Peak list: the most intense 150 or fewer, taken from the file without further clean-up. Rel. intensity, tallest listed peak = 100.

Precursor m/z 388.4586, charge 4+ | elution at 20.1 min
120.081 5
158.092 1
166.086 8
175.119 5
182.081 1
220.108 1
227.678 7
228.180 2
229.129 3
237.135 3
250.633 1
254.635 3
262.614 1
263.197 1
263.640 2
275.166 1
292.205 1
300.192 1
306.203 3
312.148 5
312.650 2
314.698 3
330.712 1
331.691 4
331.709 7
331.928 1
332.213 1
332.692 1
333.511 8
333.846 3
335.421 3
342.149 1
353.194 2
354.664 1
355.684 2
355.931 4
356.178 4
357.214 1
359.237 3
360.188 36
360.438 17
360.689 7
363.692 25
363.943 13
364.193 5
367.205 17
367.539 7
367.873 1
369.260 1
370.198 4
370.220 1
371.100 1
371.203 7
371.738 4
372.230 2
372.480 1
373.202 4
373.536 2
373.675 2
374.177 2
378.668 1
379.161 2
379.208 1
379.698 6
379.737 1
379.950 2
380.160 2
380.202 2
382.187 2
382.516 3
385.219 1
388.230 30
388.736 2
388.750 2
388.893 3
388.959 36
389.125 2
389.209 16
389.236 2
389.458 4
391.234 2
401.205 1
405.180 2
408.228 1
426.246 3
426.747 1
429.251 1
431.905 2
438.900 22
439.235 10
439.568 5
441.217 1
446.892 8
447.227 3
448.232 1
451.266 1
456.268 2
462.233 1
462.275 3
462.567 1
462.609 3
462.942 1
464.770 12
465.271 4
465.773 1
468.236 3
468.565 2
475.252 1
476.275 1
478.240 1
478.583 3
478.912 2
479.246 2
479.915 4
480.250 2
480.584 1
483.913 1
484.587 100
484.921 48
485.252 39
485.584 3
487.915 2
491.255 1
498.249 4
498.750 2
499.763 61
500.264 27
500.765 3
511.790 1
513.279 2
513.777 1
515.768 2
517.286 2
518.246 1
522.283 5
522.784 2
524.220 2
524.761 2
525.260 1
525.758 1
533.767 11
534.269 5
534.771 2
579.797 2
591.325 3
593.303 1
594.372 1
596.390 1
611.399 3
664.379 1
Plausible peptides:
1. VHRDDADRAIRNL - 0.99
Modified residues: none
Molecular formula: C63H107N25O21
Theoretical neutral mass: 1549.8073 Da
Error: -1.3 ppm
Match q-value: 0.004
Organism: Chlamydomonas reinhardtii
Measured neutral mass: 1549.805 Da
Peak annotations: 237.135 [b2], 254.635 [b4²⁺], 312.148 [b5²⁺], 312.650 [b5²⁺+i], 363.692 [y12⁴⁺], 363.943 [y12⁴⁺+i], 364.193 [y12⁴⁺+2i], 371.738 [y6²⁺], 385.219 [y3-NH3], 405.180 [b7²⁺], 429.251 [y7²⁺], 438.900 [y11³⁺], 439.235 [y11³⁺+i], 439.568 [y11³⁺+2i], 464.770 [y8²⁺], 465.271 [y8²⁺+i], 465.773 [y8²⁺+2i], 484.587 [y12³⁺], 484.921 [y12³⁺+i], 485.252 [y12³⁺+2i], 485.584 [y12³⁺+3i], 513.279 [y9-H2O²⁺], 513.777 [y9-H2O²⁺+i], 522.283 [y9²⁺], 522.784 [y9²⁺+i], 524.220 [int(HRDD)], 579.797 [y10²⁺]

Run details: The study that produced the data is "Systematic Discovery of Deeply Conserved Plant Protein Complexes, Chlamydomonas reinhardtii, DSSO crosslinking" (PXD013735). The specimen is from Chlamydomonas reinhardtii. Sample conditions: run type: fraction series; strain: UTEX 90; material: whole-cell native extract; treatment: DSSO crosslinking (0.5 mM, 1 hour); extract: size exclusion chromatography fraction of native extract; fraction: SEC fraction 13. Enzymatic digestion was performed using chymotrypsin. These are CID spectra acquired on Orbitrap Fusion Lumos.